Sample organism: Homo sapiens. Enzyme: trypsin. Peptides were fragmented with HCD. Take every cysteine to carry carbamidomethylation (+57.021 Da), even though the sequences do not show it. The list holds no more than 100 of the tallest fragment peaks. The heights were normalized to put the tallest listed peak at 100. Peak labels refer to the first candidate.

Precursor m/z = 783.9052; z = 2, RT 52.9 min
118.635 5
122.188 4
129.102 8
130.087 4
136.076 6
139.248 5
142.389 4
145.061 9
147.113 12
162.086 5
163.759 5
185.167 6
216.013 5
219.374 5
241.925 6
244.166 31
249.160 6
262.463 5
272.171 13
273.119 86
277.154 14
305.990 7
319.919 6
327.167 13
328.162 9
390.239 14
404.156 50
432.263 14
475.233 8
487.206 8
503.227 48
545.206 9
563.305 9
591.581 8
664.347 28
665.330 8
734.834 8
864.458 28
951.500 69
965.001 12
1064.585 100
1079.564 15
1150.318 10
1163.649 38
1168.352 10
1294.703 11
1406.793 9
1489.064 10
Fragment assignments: 147.113 -> y1 +K, 432.263 -> y3 +WV, 563.305 -> y4 +M, 664.347 -> y5 +T, 864.458 -> y7 +TV, 951.500 -> y8 +S, 1064.585 -> y9 +I, 1163.649 -> y10 +V, 1294.703 -> y11 +M, 145.061 -> b2 +SG, 273.119 -> b3 +Q, 404.156 -> b4 +M, 503.227 -> b5 +V, 129.102 -> y1-H2O, 130.087 -> y1-NH3, 475.233 -> a5
Best candidate: SGQMVISTVTMWVK
ID confidence: confident, 99%
Close rivals: none close
Modified residues: none
Bonds covered: 10 of 13
Source protein: E3 ubiquitin-protein ligase TRIM17 (TRIM17, Q9Y577)
Location: 463-476
Measured neutral mass: 1565.796 Da
Residues whose order the peaks leave open: S1-G2, T8-V9, W12-V13